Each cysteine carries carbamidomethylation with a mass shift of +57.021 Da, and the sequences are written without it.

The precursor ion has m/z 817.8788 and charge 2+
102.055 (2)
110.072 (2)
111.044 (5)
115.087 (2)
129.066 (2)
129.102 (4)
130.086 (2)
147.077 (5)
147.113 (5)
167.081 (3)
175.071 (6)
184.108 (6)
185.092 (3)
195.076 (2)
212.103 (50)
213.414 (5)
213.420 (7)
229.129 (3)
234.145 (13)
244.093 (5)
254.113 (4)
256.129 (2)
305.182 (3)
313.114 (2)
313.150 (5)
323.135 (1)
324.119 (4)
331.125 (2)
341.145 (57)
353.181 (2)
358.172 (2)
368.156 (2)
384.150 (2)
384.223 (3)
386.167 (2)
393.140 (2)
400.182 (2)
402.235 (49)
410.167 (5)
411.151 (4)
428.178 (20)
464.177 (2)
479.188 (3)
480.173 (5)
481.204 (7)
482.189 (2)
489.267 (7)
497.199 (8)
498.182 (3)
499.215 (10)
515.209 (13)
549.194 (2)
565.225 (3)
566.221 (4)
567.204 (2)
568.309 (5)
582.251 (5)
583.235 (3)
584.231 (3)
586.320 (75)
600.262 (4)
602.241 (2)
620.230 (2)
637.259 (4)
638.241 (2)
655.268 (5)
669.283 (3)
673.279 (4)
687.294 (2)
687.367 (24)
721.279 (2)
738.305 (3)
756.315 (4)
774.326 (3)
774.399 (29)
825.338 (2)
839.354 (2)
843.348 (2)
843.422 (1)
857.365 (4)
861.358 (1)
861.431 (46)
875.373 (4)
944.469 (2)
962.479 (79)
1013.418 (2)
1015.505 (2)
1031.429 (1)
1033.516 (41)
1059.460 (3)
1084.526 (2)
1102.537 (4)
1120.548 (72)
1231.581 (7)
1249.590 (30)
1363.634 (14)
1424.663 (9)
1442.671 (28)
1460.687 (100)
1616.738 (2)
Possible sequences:
1. SSPNESATSSTPSPASK | secure
Mods: none | Elemental formula: C65H107N19O30 | Calculated monoisotopic mass: 1633.7431 Da | Precursor mass error: -0.0 ppm | Explained intensity: 87% | Precursor neutral mass: 1633.743 Da | Order taken from the database: none
Peaks accounted for: E immonium (102.055), y1-18 (129.102), y1-17 (130.086), a2 (147.077), y1 (147.113), int(SP-18) (167.081), b2 (175.071), int(PN-28) (184.108), int(SP) (185.092), int(PN) (212.103), y2 (234.145), int(NE) (244.093), b3-18 (254.113), int(SPA) (256.129), y3 (305.182), int(NES-18) (313.114), int(PNE-18) (323.135), int(NES) (331.125), int(PNE) (341.145), int(PSPA) (353.181), a4 (358.172), b4-18 (368.156), y4-18 (384.223), b4 (386.167), y4 (402.235), int(SPNE) (428.178), y5 (489.267), b5-18 (497.199), b5-17 (498.182), int(PNESA) (499.215), b5 (515.209), y6-18 (568.309), b6-18 (584.231), y6 (586.320), int(PNESAT) (600.262), b6 (602.241), b7-18 (655.268), b7 (673.279), y7 (687.367), b8-18 (756.315), b8 (774.326), y8 (774.399), b9-18 (843.348), y9-18 (843.422), b9 (861.358), y9 (861.431), y10-18 (944.469), y10 (962.479), y11-18 (1015.505), b11-18 (1031.429), y11 (1033.516), y12-18 (1102.537), y12 (1120.548), y13-18 (1231.581), y13 (1249.590), y14 (1363.634), y15-18 (1442.671), y15 (1460.687)

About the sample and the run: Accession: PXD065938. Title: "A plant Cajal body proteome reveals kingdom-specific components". Source organism: Nicotiana benthamiana. Protein cleavage by trypsin. Processing: isotope clusters collapsed and converted to charge 1; other peaks left as measured.